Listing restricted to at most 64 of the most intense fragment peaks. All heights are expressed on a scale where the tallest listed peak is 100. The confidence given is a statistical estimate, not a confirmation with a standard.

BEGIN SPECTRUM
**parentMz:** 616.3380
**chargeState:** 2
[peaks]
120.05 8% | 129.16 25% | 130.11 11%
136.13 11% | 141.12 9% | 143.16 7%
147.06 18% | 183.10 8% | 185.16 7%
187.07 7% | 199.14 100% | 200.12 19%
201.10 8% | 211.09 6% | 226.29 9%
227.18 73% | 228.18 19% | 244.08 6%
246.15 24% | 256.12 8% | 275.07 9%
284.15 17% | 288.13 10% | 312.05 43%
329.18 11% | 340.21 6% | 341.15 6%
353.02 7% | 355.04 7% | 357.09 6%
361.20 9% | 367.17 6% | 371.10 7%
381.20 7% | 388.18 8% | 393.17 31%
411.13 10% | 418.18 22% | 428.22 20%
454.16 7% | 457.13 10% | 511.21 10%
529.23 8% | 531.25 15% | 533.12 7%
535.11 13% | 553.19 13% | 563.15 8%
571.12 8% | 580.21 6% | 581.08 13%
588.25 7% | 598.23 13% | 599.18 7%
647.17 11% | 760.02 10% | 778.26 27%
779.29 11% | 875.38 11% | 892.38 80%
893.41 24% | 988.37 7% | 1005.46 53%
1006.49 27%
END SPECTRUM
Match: LLINC(+57.02)SLGDVK
Estimated confidence: very strong, 99%
Modified residues: carbamidomethylation on C5
Elemental formula: C53H94N14O17S
Monoisotopic mass: 1230.6642 Da
Error: -2.2 ppm
Cleavages seen: 8 of 10
Neutral mass: 1230.661 Da
Order not fixed by the main ion series: C5-S6
Peak assignments: y1 at 147.06 | y2 at 246.15 | y3 at 361.20 | y4 at 418.18 | y5 at 531.25 | y7 at 778.26 | y8 at 892.38 | y9 at 1005.46 | b2 at 227.18 | b3 at 340.21 | b4 at 454.16 | y1-H2O at 129.16 | y8-NH3 at 875.38 | y9-NH3 at 988.37 | a2 at 199.14 | a3 at 312.05 | y7 13C at 779.29 | y8 13C at 893.41 | y9 13C at 1006.49

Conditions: The sample originates from Plasmodium berghei anka. The sample: strain: ANKA. Fragments were measured at unit resolution, so match them within 0.5 m/z.